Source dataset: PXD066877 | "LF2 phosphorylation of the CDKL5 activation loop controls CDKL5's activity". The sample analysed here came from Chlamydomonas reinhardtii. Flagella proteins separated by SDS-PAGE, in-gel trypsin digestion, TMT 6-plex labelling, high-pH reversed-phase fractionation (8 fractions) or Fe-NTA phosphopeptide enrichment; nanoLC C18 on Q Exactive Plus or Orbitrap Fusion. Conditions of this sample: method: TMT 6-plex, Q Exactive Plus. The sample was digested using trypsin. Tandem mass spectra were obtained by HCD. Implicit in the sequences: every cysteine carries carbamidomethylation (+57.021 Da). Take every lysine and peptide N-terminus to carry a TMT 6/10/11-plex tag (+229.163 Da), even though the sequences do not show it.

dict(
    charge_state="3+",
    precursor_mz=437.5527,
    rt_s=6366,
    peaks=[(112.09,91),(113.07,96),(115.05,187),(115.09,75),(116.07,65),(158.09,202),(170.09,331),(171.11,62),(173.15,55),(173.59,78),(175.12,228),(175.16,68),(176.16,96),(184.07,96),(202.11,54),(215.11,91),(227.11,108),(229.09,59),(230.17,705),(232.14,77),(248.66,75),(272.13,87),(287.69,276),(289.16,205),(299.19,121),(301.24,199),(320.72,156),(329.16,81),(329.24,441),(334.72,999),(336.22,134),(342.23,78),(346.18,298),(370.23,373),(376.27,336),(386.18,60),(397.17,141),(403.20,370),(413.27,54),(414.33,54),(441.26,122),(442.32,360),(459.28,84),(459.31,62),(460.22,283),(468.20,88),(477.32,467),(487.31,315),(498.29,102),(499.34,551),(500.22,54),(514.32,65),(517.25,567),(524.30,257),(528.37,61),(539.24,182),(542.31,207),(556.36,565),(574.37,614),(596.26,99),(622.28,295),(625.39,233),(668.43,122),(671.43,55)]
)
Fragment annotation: 112.09 is imm. R-NH3; 158.09 is y1-NH3; 173.59 is y4++; 175.12 is y1; 202.11 is y5++; 215.11 is y2-NH3; 229.09 is int. GGGG; 230.17 is whole tag; 232.14 is y2; 272.13 is y3-NH3; 289.16 is y3; 301.24 is a1; 329.16 is y4-NH3; 329.24 is b1; 346.18 is y4; 386.18 is y5-NH3; 403.20 is y5; 414.33 is a2; 442.32 is b2; 460.22 is y6; 499.34 is b3; 500.22 is y7-NH3; 517.25 is y7; 528.37 is a4; 556.36 is b4; 625.39 is b5-H3PO4
Candidate: VLGGS[Phospho]AGGGGGGR
How sure: confident
Mods: phosphorylation on S5
Calculated mass: 1309.6343 Da
Intensity explained: 46%
Cleavages seen: 11 of 12
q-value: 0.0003
Order not shown by the fragments: S5-A6